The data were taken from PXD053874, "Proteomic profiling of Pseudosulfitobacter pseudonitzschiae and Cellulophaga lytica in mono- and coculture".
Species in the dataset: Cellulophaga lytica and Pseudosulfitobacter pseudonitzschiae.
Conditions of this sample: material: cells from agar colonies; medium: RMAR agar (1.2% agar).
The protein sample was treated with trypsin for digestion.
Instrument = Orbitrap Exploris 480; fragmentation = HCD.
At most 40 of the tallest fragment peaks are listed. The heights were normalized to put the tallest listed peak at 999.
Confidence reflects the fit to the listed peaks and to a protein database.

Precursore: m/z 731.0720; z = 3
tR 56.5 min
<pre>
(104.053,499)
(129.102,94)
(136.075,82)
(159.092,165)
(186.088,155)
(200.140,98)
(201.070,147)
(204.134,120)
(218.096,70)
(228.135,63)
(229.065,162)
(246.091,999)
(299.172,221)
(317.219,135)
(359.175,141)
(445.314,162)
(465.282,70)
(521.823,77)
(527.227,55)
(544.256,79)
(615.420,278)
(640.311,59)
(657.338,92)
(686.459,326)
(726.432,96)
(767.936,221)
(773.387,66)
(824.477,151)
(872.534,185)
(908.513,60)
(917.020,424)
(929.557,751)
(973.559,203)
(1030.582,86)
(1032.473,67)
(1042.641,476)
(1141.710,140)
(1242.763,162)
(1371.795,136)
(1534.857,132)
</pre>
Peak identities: 204.134 -> y2 +GK, 317.219 -> y3 +L, 445.314 -> y4 +K, 615.420 -> y6 +GL, 686.459 -> y7 +A, 872.534 -> y8 +W, 929.557 -> y9 +G, 465.282 -> y9^2, 1042.641 -> y10 +L, 521.823 -> y10^2, 1141.710 -> y11 +V, 1242.763 -> y12 +T, 1371.795 -> y13 +E, 1534.857 -> y14 +Y, 767.936 -> y14^2, 824.477 -> y15^2 +I, 917.020 -> y17^2 +GQ, 973.559 -> y18^2 +I, 1030.582 -> y19^2 +N, 246.091 -> b2 +MN, 359.175 -> b3 +I, 544.256 -> b5 +GQ, 657.338 -> b6 +I, 129.102 -> y1-H2O, 908.513 -> y17-NH3^2, 229.065 -> b2-NH3, 527.227 -> b5-NH3, 640.311 -> b6-NH3, 218.096 -> a2, 186.088 -> internal GQ, 200.140 -> internal NI-CO, 228.135 -> internal NI, 299.172 -> internal IGQ, 104.053 -> imm M, 136.075 -> imm Y, 159.092 -> imm W
Top hit: MNIGQIYETVLGWAGLKLGK (confident, 99%)
PTMs: none; Chemical formula: C101H163N25O27S; Precursor mass error: +3.2 ppm; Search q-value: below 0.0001; Source protein: DNA-directed RNA polymerase subunit beta (rpoB, F0RA30); Order not fixed by the main ion series: G4-Q5, G15-L16, G19-K20